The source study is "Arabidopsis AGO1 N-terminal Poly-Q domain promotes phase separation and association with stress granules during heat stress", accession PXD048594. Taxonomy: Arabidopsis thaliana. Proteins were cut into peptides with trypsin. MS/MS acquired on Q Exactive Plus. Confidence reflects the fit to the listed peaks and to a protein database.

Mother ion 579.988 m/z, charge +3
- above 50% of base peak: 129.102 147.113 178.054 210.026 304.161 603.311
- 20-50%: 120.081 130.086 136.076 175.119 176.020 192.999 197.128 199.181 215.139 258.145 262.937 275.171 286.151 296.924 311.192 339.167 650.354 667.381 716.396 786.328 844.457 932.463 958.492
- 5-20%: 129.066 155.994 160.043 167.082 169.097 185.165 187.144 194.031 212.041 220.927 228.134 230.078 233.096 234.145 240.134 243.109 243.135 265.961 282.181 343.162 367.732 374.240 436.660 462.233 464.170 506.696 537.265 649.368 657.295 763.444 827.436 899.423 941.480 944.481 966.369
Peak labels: {"y1-H2O": 129.10, "y5": 603.31, "y1": 147.11, "b6-NH3": 650.35, "y6": 716.40, "y7": 844.46, "y8": 958.49, "y1-NH3": 130.09, "b6": 667.38, "y2": 275.17, "y2-NH3": 258.15, "b7-NH3": 763.44, "y3": 374.24, "int PAL": 282.18, "b6-H2O": 649.37, "y8-NH3": 941.48, "y7-NH3": 827.44, "int IND": 343.16, "b5-NH3": 537.27}
Candidate peptides:
  QEKPALLNQINDVQK | secure, 99%
Monoisotopic mass: 1736.9421 Da
Matched intensity: 39%
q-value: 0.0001
Neutral mass: 1736.942 Da
Stretches of unproven order: Q1-L6, N11-D12